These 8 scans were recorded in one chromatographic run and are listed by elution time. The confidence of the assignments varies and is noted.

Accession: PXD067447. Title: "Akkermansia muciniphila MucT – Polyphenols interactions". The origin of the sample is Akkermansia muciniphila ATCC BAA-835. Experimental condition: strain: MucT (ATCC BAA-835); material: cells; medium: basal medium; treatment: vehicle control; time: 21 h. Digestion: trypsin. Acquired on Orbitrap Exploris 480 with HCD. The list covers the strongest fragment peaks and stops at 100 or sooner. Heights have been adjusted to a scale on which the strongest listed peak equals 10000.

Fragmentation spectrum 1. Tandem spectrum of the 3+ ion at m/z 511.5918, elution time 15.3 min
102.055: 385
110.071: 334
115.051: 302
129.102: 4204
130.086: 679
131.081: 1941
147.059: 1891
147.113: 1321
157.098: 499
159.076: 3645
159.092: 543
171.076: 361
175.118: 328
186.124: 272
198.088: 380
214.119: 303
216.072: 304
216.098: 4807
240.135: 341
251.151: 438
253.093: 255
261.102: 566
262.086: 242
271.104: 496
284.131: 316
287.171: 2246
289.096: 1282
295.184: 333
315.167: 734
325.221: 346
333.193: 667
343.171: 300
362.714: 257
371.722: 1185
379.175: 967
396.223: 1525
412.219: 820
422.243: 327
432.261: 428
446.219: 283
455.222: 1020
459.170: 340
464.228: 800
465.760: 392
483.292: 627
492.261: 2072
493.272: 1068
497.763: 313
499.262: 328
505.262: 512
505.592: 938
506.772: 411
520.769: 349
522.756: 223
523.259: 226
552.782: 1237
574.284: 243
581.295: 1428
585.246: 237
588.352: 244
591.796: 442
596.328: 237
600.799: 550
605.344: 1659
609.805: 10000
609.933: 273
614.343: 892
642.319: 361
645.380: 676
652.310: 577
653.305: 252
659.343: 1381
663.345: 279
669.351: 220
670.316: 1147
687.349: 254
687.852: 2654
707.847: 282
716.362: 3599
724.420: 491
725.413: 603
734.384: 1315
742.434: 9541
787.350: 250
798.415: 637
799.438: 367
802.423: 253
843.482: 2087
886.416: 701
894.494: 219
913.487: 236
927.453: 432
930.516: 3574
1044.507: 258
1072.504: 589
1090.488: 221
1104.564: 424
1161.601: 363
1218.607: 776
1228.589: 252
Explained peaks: 147.113 y1; 1218.607 y9; 609.805 y9(2+); 659.343 y10(2+); 687.852 y11(2+); 159.076 b2; 216.098 b3; 315.167 b4; 129.102 y1-18; 130.086 y1-17; 600.799 y9-18(2+); 198.088 b3-18; 131.081 a2; 287.171 a4; 505.592 prec-18(3+); 505.262 internal DIYL; 102.055 imm E
Peptide: ASGVM(ox)KEDIYLYK (leaning)
Apparently also in the isolation window: EGRPTEKEILTCR, 3+, precursor 511.27. Ions: 175.118 y1; 343.171 b3; 379.175 y3; 492.261 y4; 605.344 y5; 670.316 b6; 734.384 y6; 798.415 b7; 927.453 b8

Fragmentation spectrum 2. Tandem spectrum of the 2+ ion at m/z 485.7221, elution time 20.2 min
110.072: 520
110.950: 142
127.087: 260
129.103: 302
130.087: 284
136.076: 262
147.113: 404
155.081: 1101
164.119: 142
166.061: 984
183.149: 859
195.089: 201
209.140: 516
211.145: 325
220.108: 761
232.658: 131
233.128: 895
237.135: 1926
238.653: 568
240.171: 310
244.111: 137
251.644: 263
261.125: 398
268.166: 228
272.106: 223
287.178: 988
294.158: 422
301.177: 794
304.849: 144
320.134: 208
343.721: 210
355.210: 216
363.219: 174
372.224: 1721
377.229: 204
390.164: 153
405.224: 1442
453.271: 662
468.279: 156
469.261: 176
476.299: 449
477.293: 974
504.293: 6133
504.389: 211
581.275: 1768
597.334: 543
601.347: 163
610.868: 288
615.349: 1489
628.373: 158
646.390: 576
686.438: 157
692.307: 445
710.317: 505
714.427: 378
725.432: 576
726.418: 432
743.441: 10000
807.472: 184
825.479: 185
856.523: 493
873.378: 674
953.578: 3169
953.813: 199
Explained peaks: 581.275 y4; 710.317 y5; 261.125 b2; 390.164 b3; 692.307 y5-18; 233.128 a2; 136.076 imm Y
Peptide: M(ox)IEDQYR (leaning)
Apparently also in the isolation window: VHGPIPLPTRIEK, 3+, precursor 486.29. Ions: 147.113 y1; 237.135 b2; 294.158 b3; 504.293 b5; 601.347 b6; 646.390 y5; 714.427 b7; 743.441 y6; 856.523 y7; 953.578 y8

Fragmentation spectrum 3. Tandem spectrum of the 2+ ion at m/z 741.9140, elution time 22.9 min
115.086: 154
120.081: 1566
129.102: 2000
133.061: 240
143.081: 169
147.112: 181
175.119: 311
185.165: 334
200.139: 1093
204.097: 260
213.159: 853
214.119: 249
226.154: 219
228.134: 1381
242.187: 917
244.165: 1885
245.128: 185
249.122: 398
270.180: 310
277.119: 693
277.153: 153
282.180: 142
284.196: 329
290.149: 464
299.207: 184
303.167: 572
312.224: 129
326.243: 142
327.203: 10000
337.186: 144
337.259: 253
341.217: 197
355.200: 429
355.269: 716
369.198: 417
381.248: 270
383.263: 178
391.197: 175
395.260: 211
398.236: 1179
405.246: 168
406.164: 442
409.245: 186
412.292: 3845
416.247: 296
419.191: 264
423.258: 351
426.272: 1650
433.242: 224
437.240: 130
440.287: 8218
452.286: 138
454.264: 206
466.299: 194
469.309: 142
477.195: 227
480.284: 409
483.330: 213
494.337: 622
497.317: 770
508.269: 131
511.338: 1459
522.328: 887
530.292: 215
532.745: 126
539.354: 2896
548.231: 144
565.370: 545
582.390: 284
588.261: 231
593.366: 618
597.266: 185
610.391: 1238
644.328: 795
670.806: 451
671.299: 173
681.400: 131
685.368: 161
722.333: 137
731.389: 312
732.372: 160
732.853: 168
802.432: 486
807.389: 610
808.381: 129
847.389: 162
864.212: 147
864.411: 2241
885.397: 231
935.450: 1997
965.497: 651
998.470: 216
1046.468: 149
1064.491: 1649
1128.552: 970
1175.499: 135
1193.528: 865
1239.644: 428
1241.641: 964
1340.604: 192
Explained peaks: 147.112 y1; 244.165 y2; 731.389 y7; 802.432 y8; 965.497 y9; 1128.552 y10; 1241.641 y11; 685.368 y12(2+); 242.187 b2; 355.269 b3; 681.400 b5; 1239.644 b11; 129.102 y1-18; 226.154 y2-18; 337.259 b3-18
Peptide: LKIYYATTAVDPK (fairly confident)
Share of listed intensity explained: 14% | Bond coverage: 8 of 12
Apparently also in the isolation window: AAFEEAGYFQGHR, 2+, precursor 741.84. Ions: 143.081 b2; 175.119 y1; 290.149 b3; 369.198 y3; 419.191 b4; 548.231 b5; 644.328 y5; 807.389 y6; 864.411 y7; 935.450 y8; 1064.491 y9; 1193.528 y10; 1340.604 y11

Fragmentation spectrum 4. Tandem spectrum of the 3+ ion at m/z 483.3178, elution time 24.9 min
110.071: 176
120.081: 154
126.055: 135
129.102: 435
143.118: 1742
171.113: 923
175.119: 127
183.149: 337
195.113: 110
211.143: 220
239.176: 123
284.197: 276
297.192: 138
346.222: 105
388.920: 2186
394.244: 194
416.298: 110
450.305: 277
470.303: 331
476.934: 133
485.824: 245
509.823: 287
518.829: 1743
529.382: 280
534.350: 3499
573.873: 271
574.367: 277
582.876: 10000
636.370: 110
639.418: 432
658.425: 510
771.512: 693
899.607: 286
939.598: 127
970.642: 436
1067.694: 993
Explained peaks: 416.298 y3; 529.382 y4; 658.425 y5; 771.512 y6; 899.607 y7; 450.305 y7(2+); 970.642 y8; 485.824 y8(2+); 1067.694 y9; 534.350 y9(2+); 582.876 y10(2+); 388.920 y10(3+); 639.418 y11(2+); 171.113 b2; 284.197 b3; 129.102 y1-18; 573.873 y10-18(2+); 574.367 y10-17(2+); 143.118 a2; 183.149 internal IP-28; 195.113 internal PP; 211.143 internal IP; 297.192 internal PAK; 394.244 internal PPAK; 636.370 internal PPAKLE
Peptide: GIIPPAKLELIRK (confident)
Share of listed intensity explained: 88% | Bond coverage: 9 of 12

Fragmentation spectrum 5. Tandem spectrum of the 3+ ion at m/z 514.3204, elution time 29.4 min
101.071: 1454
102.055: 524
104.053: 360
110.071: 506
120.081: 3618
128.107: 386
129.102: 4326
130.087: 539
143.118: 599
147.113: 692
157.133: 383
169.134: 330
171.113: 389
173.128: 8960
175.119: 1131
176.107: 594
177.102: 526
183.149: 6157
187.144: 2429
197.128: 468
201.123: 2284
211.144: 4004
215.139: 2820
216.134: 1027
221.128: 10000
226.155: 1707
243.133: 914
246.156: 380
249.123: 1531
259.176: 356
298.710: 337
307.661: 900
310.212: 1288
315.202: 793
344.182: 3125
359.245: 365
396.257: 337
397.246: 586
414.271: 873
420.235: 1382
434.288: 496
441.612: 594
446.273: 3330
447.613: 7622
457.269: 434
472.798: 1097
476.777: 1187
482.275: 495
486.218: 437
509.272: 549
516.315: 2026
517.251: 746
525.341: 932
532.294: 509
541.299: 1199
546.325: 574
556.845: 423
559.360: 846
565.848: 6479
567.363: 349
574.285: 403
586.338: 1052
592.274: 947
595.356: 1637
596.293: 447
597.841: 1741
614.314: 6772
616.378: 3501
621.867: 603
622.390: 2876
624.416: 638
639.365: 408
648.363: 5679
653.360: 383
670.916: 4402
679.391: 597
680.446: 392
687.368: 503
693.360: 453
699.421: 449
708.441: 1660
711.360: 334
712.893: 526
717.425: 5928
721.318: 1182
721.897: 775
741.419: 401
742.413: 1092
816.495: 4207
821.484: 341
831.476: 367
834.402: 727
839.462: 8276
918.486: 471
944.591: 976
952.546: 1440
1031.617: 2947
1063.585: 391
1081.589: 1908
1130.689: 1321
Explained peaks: 175.119 y1; 246.156 y2; 446.273 y4; 559.360 y5; 616.378 y6; 717.425 y7; 816.495 y8; 944.591 y9; 472.798 y9(2+); 1031.617 y10; 516.315 y10(2+); 1130.689 y11; 565.848 y11(2+); 622.390 y12(2+); 670.916 y13(2+); 447.613 y13(3+); 201.123 b2; 699.421 y7-18; 556.845 y11-18(2+); 173.128 a2; 310.212 internal VPI; 315.202 internal VSK; 397.246 internal PIVS; 414.271 internal VSKV; 525.341 internal PIVSK
Peptide: TVPIVSKVTGISLAR (confident)
Share of listed intensity explained: 39% | Bond coverage: 12 of 14
Apparently also in the isolation window: TFTLELPKPPSGEK, 3+, precursor 515.28. Ions: 147.113 y1; 249.123 b2; 614.314 y6; 742.413 y7; 839.462 y8; 952.546 y9; 1081.589 y10

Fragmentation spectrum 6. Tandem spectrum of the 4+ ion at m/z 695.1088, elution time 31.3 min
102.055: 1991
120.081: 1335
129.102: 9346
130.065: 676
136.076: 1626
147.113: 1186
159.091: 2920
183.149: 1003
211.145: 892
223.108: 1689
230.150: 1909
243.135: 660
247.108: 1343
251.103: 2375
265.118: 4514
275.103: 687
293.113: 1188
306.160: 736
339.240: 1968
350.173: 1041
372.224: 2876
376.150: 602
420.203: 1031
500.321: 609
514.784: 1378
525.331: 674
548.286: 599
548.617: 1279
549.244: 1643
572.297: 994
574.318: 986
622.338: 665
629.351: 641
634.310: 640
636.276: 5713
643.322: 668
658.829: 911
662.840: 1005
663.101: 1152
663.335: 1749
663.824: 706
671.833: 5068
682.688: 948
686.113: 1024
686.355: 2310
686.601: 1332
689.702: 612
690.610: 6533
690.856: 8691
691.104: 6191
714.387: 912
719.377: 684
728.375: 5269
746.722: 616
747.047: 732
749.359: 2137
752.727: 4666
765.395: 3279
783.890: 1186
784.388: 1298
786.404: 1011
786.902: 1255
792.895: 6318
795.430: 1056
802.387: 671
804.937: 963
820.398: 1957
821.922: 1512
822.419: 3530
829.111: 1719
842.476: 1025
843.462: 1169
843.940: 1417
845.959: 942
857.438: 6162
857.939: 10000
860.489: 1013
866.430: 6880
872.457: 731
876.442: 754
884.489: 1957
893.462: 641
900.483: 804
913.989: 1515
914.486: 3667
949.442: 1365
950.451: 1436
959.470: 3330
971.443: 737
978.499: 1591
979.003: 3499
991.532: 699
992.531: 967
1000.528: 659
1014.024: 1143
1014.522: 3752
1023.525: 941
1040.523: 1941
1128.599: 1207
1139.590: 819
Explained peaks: 147.113 y1; 372.224 y3; 500.321 y4; 643.322 y10(2+); 671.833 y11(2+); 728.375 y12(2+); 792.895 y13(2+); 866.430 y14(2+); 959.470 y15(2+); 1023.525 y16(2+); 682.688 y16(3+); 1128.599 y18(2+); 752.727 y18(3+); 795.430 y19(3+); 829.111 y20(3+); 293.113 b2; 860.489 b7; 129.102 y1-18; 634.310 y10-18(2+); 719.377 y12-18(2+); 783.890 y13-18(2+); 784.388 y13-17(2+); 1014.522 y16-18(2+); 275.103 b2-18; 376.150 b3-18; 714.387 b6-18; 842.476 b7-18; 843.462 b7-17; 514.784 b8-18(2+); 102.055 a1; 265.118 a2; 690.610 prec-18(4+); 690.856 prec-17(4+); 183.149 internal PL-28; 211.145 internal PL; 230.150 internal TK; 243.135 internal EI; 339.240 internal KPL; 120.081 imm F; 136.076 imm Y; 159.091 imm W; 691.104 prec-17(4+) M+1
Peptide: EYTKPLKWFEIGSCFRYEKPQK (confident)
Share of listed intensity explained: 53% | Bond coverage: 13 of 21
Apparently also in the isolation window: SYVFQPYQMVK, 2+, precursor 695.35. Ions: 251.103 b2; 350.173 b3; 765.395 y6; 1040.523 y8; 1139.590 y9

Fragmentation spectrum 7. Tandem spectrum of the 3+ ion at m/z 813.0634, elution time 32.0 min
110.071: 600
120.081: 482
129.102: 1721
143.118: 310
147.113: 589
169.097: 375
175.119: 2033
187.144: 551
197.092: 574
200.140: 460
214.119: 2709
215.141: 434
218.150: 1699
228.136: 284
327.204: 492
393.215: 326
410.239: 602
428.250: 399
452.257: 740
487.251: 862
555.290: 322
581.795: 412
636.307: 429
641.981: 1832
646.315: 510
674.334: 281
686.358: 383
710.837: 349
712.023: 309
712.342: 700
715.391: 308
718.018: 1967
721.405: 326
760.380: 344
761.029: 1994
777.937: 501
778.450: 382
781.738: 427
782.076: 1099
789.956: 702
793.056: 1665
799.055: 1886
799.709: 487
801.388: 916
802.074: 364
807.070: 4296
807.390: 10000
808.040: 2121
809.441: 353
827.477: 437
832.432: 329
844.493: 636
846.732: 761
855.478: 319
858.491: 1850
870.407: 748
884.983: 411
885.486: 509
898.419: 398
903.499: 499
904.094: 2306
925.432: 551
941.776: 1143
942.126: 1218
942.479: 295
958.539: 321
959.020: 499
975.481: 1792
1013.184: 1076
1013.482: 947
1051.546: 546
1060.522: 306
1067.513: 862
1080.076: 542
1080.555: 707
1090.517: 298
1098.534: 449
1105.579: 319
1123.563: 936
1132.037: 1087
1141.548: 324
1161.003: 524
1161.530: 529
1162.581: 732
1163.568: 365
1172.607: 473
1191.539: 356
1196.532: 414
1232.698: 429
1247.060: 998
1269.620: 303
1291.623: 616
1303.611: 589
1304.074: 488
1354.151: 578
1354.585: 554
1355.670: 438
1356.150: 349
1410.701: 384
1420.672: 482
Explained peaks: 175.119 y1; 1090.517 y8; 832.432 y12(2+); 718.018 y16(3+); 1191.539 b10; 674.334 b11(2+); 925.432 b15(2+); 1067.513 b17(2+); 1132.037 b18(2+); 143.118 a2; 807.070 prec-18(3+); 807.390 prec-17(3+); 120.081 imm F
Peptide: GLDIDMERFNRLMEEQRER (fairly confident)
Share of listed intensity explained: 27% | Bond coverage: 7 of 18
Apparently also in the isolation window: VNLTITAGPERDTSFEVEEGSDFRIPGDAK, 4+, precursor 813.40. Ions: 147.113 y1; 214.119 b2; 218.150 y2; 327.204 b3; 428.250 b4; 487.251 y5; 1162.581 y11; 1291.623 y12; 1420.672 y13

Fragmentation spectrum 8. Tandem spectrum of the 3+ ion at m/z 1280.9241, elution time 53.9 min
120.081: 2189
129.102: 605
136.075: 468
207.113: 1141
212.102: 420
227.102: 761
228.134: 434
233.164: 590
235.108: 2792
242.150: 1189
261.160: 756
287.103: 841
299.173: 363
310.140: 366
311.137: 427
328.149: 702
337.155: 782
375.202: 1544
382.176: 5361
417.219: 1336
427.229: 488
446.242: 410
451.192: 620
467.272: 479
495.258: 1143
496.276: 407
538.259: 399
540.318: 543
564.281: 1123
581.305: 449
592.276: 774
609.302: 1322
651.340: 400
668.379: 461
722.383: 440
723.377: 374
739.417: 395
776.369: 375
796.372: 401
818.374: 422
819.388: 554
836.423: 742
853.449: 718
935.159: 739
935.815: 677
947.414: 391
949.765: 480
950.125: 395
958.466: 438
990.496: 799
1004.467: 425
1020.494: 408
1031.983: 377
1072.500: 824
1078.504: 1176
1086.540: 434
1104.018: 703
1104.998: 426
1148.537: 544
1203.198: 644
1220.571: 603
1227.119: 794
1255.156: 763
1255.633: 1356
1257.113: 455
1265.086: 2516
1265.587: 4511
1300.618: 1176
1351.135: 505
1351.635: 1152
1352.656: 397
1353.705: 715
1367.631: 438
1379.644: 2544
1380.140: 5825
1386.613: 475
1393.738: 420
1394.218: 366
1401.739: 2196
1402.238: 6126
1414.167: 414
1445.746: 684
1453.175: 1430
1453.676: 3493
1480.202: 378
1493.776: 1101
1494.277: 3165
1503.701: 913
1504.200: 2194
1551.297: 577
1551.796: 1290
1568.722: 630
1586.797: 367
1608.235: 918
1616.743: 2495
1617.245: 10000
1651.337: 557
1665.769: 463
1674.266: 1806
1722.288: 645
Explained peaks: 990.496 y8; 947.414 y16(2+); 1265.086 y21(2+); 1300.618 y22(2+); 1351.135 y23(2+); 1379.644 y24(2+); 1453.175 y25(2+); 1503.701 y26(2+); 1616.743 y28(2+); 235.108 b2; 382.176 b3; 495.258 b4; 609.302 b5; 1608.235 y28-17(2+); 592.276 b5-17; 818.374 b7-17; 207.113 a2; 581.305 a5; 310.140 internal PET-18; 328.149 internal PET; 375.202 internal FLN; 120.081 imm F; 136.075 imm Y; 1265.587 y21(2+) M+1; 1351.635 y23(2+) M+1; 1380.140 y24(2+) M+1; 1453.676 y25(2+) M+1; 1504.200 y26(2+) M+1
Peptide: AYFLNPETFGTAPMFFLSTDLEENDEESRNISR (fairly confident)
Share of listed intensity explained: 44% | Bond coverage: 12 of 32